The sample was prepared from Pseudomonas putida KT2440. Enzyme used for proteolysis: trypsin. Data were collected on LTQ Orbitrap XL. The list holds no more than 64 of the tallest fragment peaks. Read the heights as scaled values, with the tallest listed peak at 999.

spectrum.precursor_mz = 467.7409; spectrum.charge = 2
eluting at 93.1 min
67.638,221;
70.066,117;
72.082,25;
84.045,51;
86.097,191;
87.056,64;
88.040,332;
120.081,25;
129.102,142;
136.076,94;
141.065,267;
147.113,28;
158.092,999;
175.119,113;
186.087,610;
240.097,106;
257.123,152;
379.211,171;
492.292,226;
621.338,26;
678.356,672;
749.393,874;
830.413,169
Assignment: NAAGELGFR - 0.99
PTMs: none; Molecular formula: C40H63N13O13; Matched intensity: 75%; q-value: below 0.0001; From protein: Sulphite reductase hemoprotein, beta subunit (cysI, Q88KB9); Taxon: Pseudomonas putida; Order not shown by the fragments: N1-A2, G7-F8
Peak annotations:
m/z 158.092: a2
m/z 749.393: y7
m/z 678.356: y6
m/z 186.087: b2
m/z 492.292: y4
m/z 86.097: Imm-L/I
m/z 379.211: y3
m/z 257.123: b3
m/z 175.119: y1
m/z 240.097: b3-NH3
m/z 87.056: a1
m/z 84.045: Imm-E-H2O
m/z 621.338: y5
m/z 120.081: Imm-F